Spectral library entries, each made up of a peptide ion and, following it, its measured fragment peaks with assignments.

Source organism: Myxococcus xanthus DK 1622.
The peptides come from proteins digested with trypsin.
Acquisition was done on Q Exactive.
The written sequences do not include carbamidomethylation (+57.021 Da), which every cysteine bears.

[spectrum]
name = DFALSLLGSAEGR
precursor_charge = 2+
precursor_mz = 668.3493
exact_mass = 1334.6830
Peak	Peak m/z	Abundance	ion
1	97.219	625
2	102.056	568	imm. E
3	110.072	390
4	120.081	3436	imm. F
5	129.103	2272
6	136.076	1172
7	147.113	530
8	157.134	1214	int. AL-CO
9	173.129	364	int. LS-CO
10	175.087	406
11	175.119	1985	y1
12	185.129	1351	int. AL
13	185.165	589
14	192.949	394
15	201.124	1472	int. LS
16	215.140	752
17	219.114	425	int. FA
18	227.664	627
19	228.136	469
20	229.123	404
21	229.155	454
22	232.140	2401	y2
23	235.108	5901	a2
24	261.125	493
25	263.103	9926	b2
26	284.185	2378
27	334.139	7671	b3
28	403.164	580
29	432.219	431	y4
30	445.211	435
31	447.225	445	b4
32	481.294	428
33	516.247	2271	b5-H2O
34	519.254	1333	y5
35	576.273	9541	y6
36	596.953	499
37	629.333	609	b6-H2O
38	689.358	6683	y7
39	760.400	446
40	802.442	3844	y8
41	803.458	478
42	889.475	9999	y9
43	1002.553	2903	y10
44	1073.599	1576	y11
Match probability: 0.99

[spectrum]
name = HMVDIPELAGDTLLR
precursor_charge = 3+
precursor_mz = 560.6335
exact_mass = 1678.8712
Peak	Peak m/z	Abundance	ion
1	120.081	7475
2	129.102	4184
3	130.066	2780
4	130.087	467
5	136.076	3405
6	141.066	773
7	143.118	1335
8	147.113	539
9	155.082	548
10	157.134	1327	int. LA-CO
11	158.093	467	y1-NH3
12	159.079	530
13	159.092	2839
14	159.113	626
15	169.134	603
16	171.113	746
17	175.119	6557	y1
18	185.129	602	int. LA
19	185.165	620
20	193.108	497
21	199.108	1861	int. PE-CO
22	199.180	2247
23	201.087	463
24	201.124	1199
25	207.113	504
26	212.104	2773
27	215.139	682	int. TL
28	227.102	3674	int. PE
29	228.135	514
30	230.113	532
31	243.134	489	int. EL
32	269.106	2556	b2
33	271.177	1290	y2-NH3
34	286.142	544
35	288.203	9999	y2
36	342.150	801
37	343.199	587
38	361.244	712
39	398.249	607
40	474.269	2428
41	483.202	3281	b4
42	502.336	3647	y4
43	525.209	2387
44	568.291	1291	a5
45	573.337	4565
46	596.287	8266	b5
47	607.384	547
48	617.361	1758	y5
49	672.408	2807
50	674.382	6918	y6
51	678.418	2270
52	683.287	523
53	711.285	2678
54	727.404	467	y7-H2O
55	743.441	3979
56	745.422	7621	y7
57	777.487	1332
58	810.357	1240
59	822.384	5776	b7
60	854.472	659
61	858.510	2412	y8
62	859.499	720
63	871.499	792
64	1009.452	670
Match probability: 0.99